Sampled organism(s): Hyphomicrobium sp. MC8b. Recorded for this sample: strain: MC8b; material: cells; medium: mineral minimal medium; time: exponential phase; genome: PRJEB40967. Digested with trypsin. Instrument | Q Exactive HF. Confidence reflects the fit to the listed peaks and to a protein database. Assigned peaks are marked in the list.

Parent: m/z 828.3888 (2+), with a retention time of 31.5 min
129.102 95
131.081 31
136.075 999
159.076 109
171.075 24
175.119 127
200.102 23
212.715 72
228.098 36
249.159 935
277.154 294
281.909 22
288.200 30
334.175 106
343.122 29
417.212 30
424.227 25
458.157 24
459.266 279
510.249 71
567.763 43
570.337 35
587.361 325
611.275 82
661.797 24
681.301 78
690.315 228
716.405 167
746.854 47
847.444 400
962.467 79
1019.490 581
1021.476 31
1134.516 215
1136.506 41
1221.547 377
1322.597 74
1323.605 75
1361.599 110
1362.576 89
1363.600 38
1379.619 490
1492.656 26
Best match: not identified